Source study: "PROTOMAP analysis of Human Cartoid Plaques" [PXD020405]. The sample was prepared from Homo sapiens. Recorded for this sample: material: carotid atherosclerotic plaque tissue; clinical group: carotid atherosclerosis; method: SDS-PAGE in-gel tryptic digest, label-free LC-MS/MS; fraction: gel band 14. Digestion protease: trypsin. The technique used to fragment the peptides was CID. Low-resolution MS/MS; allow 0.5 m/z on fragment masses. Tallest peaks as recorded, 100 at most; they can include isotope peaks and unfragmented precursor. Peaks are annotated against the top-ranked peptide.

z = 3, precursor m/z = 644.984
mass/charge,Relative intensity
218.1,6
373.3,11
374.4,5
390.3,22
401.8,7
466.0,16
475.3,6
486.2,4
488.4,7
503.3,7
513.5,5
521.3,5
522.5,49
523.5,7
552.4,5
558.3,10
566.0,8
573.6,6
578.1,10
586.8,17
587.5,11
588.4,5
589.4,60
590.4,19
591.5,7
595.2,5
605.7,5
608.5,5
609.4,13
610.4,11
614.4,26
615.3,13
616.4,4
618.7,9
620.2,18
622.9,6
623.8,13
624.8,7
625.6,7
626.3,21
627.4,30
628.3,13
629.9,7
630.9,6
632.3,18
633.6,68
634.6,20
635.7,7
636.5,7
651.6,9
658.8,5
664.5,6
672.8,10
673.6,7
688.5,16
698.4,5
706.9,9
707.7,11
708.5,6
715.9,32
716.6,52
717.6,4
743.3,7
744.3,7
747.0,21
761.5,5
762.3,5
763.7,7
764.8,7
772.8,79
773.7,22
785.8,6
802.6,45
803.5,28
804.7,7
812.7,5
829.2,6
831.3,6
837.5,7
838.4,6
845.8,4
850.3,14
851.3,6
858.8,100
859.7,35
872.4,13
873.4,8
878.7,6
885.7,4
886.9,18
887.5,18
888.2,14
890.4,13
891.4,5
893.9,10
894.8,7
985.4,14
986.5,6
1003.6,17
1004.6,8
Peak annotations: [(488.4, "y4"), (589.4, "y5"), (688.5, "y6"), (802.6, "y7"), (466.0, "y8^2"), (522.5, "y9^2"), (586.8, "y10^2"), (651.6, "y11^2"), (715.9, "y12^2"), (772.8, "y13^2"), (858.8, "y14^2"), (886.9, "y15^2"), (218.1, "b2"), (390.3, "b3"), (503.3, "b4"), (632.3, "b5"), (761.5, "b6"), (890.4, "b7"), (1003.6, "b8"), (672.8, "b11^2"), (837.5, "b14^2"), (893.9, "b15^2"), (578.1, "y10-18^2"), (743.3, "b6-18"), (872.4, "b7-18"), (985.4, "b8-18"), (614.4, "b10-18^2 or b5-18"), (590.4, "y5 M+1"), (803.5, "y7 M+1"), (873.4, "b7-18 M+1"), (891.4, "b7 M+1"), (986.5, "b8-18 M+1"), (1004.6, "b8 M+1")]
Candidate sequences:
1) C(cam)GD(cam)LEEELKNVTNNLK (prob. 0.85)
2) other (prob. 0.15)
Modifications: carbamidomethylation on C1 and carbamidomethylation on D3; Elemental formula: C79H133N23O31S; Calculated monoisotopic mass: 1931.9259 Da; Share of listed intensity explained: 50%; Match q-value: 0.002; Protein match: Tropomyosin alpha-4 chain (TPM4, P67936); Residues: 154-169; Neutral mass: 1931.930 Da; Stretches of unproven order: none